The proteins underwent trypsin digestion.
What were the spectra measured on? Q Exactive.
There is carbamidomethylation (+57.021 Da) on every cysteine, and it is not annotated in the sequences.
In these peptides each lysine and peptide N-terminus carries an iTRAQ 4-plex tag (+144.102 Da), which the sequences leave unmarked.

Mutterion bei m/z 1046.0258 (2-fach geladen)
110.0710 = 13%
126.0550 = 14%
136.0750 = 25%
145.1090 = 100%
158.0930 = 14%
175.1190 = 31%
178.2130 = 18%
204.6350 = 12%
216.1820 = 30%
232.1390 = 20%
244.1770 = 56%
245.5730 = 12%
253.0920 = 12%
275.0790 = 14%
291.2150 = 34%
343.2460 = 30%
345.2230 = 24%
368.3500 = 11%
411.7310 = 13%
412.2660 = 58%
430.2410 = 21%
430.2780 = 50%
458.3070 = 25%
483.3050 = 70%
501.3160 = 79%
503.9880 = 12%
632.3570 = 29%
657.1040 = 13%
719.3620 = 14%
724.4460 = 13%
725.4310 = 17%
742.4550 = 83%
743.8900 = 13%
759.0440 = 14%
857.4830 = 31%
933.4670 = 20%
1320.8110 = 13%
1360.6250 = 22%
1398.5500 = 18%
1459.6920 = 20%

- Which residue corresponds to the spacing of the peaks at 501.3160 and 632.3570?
  The peaks are 131.0410 apart, matching methionine (M) with residue mass 131.0405.

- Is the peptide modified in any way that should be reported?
  Negative.

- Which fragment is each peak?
  175.1190 y1 +R, 232.1390 y2 +G, 345.2230 y3 +L, 458.3070 y4 +L, 742.4550 y7 +QGV, 857.4830 y8 +D, 1360.6250 y12, 1459.6920 y13 +V, 244.1770 b1 +V, 343.2460 b2 +V, 430.2780 b3 +S, 501.3160 b4 +A, 632.3570 b5 +M, 158.0930 y1-17, 725.4310 y7-17, 412.2660 b3-18, 483.3050 b4-18, 216.1820 a1, 275.0790 int. NC, 145.1090 intact tag

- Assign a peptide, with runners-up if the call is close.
  VVSAMVNCNDDQGVLLGR
Reliability: very strong
Other contenders: none

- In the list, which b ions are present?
  b1, b2, b3, b4 and b5.